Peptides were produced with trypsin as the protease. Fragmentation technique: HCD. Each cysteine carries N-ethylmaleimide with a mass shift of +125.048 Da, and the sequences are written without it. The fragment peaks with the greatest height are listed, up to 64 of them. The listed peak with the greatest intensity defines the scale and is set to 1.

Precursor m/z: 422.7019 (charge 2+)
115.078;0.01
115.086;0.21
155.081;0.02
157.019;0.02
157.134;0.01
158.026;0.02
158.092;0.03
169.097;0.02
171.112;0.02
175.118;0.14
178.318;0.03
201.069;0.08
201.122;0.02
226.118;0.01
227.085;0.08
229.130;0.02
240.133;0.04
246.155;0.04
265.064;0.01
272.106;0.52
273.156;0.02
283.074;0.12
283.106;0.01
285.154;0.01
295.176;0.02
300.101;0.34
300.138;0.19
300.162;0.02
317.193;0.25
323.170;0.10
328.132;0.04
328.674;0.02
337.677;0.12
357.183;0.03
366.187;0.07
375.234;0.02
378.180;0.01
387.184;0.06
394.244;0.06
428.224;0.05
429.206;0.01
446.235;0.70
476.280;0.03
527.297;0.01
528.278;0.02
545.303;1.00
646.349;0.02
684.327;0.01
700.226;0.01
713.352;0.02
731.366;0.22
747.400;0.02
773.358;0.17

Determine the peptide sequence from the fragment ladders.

The precursor has m/z 422.7019 and charge 2+, which gives a neutral mass of 843.389 Da.

y series from the C-terminal end, starting value H2O + H+ (19.018):
y1 175.118: +156.100 = R
y2 246.155: +71.037 = A
y3 317.193: +71.038 = A
y4 446.235: +129.042 = E
y5 545.303: +99.068 = V
y6 773.358: +228.055 = C(+125.05)
Remainder from the last y ion to MH+: 71.04 = A

Spectrum assigned to ACVEAAR (calc. 843.391 Da).

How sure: high
Peak identities:
  175.118 y1
  246.155 y2
  317.193 y3
  446.235 y4
  545.303 y5
  273.156 y5++
  773.358 y6
  387.184 y6++
  300.101 b2
  158.092 y1-NH3
  229.130 y2-NH3
  428.224 y4-H2O
  429.206 y4-NH3
  527.297 y5-H2O
  528.278 y5-NH3
  378.180 y6-H2O++
  272.106 a2
  300.138 int. CV-CO
  328.132 int. CV